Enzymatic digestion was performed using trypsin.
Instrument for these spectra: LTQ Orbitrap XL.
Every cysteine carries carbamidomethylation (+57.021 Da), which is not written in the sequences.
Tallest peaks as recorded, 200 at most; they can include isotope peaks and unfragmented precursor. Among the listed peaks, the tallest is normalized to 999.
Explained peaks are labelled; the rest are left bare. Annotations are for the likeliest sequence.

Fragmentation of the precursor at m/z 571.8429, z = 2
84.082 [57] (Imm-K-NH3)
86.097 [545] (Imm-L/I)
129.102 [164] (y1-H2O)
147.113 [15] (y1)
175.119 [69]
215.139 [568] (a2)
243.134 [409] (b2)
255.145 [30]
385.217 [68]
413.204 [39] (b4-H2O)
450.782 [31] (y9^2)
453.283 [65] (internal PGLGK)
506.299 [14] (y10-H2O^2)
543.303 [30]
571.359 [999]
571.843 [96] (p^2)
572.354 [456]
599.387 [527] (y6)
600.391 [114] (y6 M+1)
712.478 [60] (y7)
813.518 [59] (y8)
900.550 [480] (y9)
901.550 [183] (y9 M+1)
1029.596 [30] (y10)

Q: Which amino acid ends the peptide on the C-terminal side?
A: K, lysine.

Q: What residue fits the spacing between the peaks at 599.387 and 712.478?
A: The observed gap, 113.091, agrees with the residue mass of leucine or isoleucine (L/I), 113.084.

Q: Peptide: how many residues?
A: Number of residues: 11.

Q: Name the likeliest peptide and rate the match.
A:
- LESTLPGLGKK (prob. 99%)

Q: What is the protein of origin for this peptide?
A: Glycine cleavage system transcriptional repressor (PP_1236, Q88NH3), residues 66 to 76.

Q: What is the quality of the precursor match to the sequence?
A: The mass error is +0.5 ppm, as the calculated m/z is 571.8426.

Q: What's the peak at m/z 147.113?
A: m/z 147.113 is assigned as y1, that is, the last residue (K), charge 1+.